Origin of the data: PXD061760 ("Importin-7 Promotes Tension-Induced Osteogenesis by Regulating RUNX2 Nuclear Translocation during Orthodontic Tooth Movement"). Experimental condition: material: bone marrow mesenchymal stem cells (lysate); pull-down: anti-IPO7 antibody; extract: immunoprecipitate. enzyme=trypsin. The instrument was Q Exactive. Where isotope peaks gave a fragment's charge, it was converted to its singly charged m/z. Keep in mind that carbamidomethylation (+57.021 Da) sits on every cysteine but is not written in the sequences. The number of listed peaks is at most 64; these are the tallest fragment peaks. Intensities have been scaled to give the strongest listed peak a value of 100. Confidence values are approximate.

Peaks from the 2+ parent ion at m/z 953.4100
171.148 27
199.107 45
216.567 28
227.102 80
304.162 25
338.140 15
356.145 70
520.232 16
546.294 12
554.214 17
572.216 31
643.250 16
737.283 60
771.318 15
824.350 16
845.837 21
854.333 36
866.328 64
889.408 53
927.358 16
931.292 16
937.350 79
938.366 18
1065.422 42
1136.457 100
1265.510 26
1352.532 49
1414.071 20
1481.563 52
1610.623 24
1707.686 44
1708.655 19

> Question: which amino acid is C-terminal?
That is arginine (R).

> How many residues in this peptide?
17 residues in total.

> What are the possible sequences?
VVPEESEAQAEGCSEER
Probability: 99%

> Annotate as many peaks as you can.
y10 1136.46
internal PE 227.10
y8 937.35
internal PEE 356.15
y7 866.33
y6 737.28
y13 1481.56
y12 1352.53
internal PE-28 199.11
y15 1707.69
y9 1065.42
y15^2 854.33
internal PEESE 572.22
a2 171.15
y11 1265.51
y2 304.16
y14 1610.62
y15-17^2 845.84
internal PEESEA 643.25
y4 520.23

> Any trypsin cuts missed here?
Missed cleavages: none.

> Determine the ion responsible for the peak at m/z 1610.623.
The ion y14 gives the peak at m/z 1610.623; it corresponds to the last 14 residues (EESEAQAEGCSEER), charge 1+.

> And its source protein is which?
H/ACA ribonucleoprotein complex subunit 2 (Nhp2, A6HE60), residues 6 to 22.

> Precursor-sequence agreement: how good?
Calculated m/z: 953.4102; error: -0.2 ppm.